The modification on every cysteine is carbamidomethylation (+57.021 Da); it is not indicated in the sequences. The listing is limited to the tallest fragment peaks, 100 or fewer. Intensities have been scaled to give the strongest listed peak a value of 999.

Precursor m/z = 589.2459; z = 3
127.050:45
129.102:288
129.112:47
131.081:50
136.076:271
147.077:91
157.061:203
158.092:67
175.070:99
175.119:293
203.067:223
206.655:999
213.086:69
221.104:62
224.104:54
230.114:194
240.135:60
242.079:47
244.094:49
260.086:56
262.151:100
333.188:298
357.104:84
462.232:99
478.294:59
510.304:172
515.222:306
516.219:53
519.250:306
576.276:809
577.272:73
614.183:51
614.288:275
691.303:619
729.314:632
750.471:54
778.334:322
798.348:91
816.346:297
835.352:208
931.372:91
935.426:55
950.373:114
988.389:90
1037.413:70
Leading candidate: GDRGEVDSN(+0.98)GSDGGEASR
How sure: 99%
Next best: none in contention
Modified residues: deamidation on N9; Molecular formula: C65H104N24O34; Calculated monoisotopic mass: 1764.7147 Da; Mass error: +0.7 ppm; Bond coverage: 13 of 17; Measured neutral mass: 1764.716 Da; Order not fixed by the main ion series: G1-E5
Fragment matches:
mz,ion
576.276,y6
729.314,b7
691.303,y7
778.334,y8
519.250,y5
515.222,b5
333.188,y3
816.346,b8
175.119,y1
614.288,b6
203.067,int(DS)
835.352,y9
950.373,y10
262.151,y2
462.232,y4
175.070,int(DS-CO)
798.348,b8-H2O
931.372,b9
988.389,b10
1037.413,y11
158.092,y1-NH3
260.086,int(SN(+0.98)G)
244.094,int(GGE)
242.079,int(SN(+0.98)G-H2O)

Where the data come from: In terms of species, the sample is from Homo sapiens. Sample conditions: strain: OVISE; material: cultured cells; genotype: ARID1A mutant with tet-inducible wild-type ARID1A; treatment: vehicle (DMSO); time: 96 h; medium: RPMI 1640 with 10% fetal calf serum. Proteolysis was carried out with trypsin. Fragmentation was carried out by HCD.